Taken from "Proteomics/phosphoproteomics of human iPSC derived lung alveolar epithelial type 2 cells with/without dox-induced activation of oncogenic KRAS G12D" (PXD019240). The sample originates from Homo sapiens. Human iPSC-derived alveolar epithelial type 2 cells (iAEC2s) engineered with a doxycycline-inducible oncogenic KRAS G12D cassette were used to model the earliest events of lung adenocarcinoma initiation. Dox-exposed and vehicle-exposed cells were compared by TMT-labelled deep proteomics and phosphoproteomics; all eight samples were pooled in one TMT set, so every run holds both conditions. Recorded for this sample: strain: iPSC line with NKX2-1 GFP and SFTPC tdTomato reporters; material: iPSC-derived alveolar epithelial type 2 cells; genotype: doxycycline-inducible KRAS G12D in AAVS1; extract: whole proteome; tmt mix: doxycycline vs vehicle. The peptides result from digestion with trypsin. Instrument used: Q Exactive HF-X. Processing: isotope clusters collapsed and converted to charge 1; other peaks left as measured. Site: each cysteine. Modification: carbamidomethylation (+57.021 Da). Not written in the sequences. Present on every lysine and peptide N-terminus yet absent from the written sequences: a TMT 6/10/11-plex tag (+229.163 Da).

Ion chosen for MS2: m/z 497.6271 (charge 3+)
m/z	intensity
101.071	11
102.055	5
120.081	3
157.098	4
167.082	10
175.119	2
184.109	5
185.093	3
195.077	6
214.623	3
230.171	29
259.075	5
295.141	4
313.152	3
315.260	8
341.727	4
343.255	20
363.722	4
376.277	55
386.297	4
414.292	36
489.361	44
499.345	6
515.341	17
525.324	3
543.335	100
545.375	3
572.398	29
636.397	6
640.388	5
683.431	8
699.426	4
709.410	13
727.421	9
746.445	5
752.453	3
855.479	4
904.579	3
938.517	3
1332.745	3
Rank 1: LAEPSQM(+15.99)LK, firm, 99%
Modified residues: oxidation on M7
Chemical formula: C60[13C]8H117N13[15N]2O19S
Calculated monoisotopic mass: 1489.8580 Da
Share of listed intensity explained: 89%
Backbone bonds with an ion: 8 of 8
Protein: Catenin beta-1 (CTNNB1, P35222)
Taxon: Homo sapiens
Residues whose order the peaks leave open: none
Labelled peaks: 101.071: immonium Q, 102.055: immonium E, 157.098: int(PS-28), 167.082: int(PS-18), 185.093: int(PS), 230.171: tag ion, 295.141: int(PSQ-18), 313.152: int(PSQ), 315.260: a1, 343.255: b1, 376.277: y1, 386.297: a2, 414.292: b2, 489.361: y2, 515.341: a3, 525.324: b3-18, 543.335: b3, 572.398: y3-64, 636.397: y3, 640.388: b4, 699.426: a5, 709.410: b5-18, 727.421: b5, 746.445: y4-18, 855.479: b6, 938.517: b7-64